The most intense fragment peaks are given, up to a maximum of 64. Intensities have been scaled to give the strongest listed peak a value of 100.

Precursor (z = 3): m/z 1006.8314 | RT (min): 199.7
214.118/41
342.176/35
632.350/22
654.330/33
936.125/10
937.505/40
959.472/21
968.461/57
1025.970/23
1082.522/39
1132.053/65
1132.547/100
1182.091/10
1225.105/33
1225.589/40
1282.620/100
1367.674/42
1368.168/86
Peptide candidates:
- AAAAGIDSVVLDHTQFDGREAFDAALMAR [0.90]
Calculated monoisotopic mass: 3017.4665 Da; Bonds covered: 11 of 28; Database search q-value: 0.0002; Protein: Phosphoribosylglycinamide formyltransferase (purN, Q88MB0); Protein positions: 51-79; Taxon: Pseudomonas putida; Order not fixed by the main ion series: S8-V9, H13-D17, G18-D23, A24-R29
Peak annotations: 214.118 = b3, 342.176 = b5, 632.350 = y6, 654.330 = y12^2, 959.472 = y17-H2O^2, 968.461 = y17^2, 1025.970 = y18^2, 1082.522 = y19^2, 1132.053 = y20^2, 1132.547 = y20^2 13C, 1225.105 = y22^2, 1282.620 = y23^2, 1367.674 = y25^2, 1368.168 = y25^2 13C

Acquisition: This one is from Pseudomonas putida KT2440. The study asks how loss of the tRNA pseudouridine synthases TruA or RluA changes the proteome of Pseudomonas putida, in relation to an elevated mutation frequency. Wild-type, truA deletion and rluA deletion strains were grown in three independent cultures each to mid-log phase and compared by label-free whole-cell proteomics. Sample conditions: strain: PaW85 (KT2440 isogenic); material: whole cells; genotype: wild type; medium: M9 glucose + casamino acids; time: mid-log phase. The proteins were cleaved with trypsin. Analysis was carried out on LTQ Orbitrap XL.